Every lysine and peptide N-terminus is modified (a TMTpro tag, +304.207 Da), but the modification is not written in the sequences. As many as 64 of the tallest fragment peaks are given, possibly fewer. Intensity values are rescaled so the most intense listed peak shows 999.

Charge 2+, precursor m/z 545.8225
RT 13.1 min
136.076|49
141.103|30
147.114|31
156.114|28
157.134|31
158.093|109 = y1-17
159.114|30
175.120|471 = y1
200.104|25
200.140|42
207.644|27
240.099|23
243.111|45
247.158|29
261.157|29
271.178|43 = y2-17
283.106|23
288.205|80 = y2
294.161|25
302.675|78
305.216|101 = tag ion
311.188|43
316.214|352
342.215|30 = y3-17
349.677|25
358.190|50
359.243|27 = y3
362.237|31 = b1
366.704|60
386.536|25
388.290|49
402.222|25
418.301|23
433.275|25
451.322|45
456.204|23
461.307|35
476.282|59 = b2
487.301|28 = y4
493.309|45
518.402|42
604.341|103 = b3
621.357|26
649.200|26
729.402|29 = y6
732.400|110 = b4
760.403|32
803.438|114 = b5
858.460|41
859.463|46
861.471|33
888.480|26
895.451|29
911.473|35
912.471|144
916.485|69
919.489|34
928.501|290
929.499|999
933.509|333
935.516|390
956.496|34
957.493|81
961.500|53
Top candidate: GNQQALR (99%)
Modifications: only the fixed ones | Error: +8.2 ppm | Matched intensity: 24% | Cleavages seen: 6 of 6 | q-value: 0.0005

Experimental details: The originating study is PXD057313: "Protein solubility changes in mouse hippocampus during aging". The sample was sourced from Mus musculus. The sample: run type: fraction series; material: hippocampus; fraction: 27. Peptides were generated by digestion with trypsin. Spectra were acquired by HCD fragmentation; the instrument was Orbitrap Exploris 480.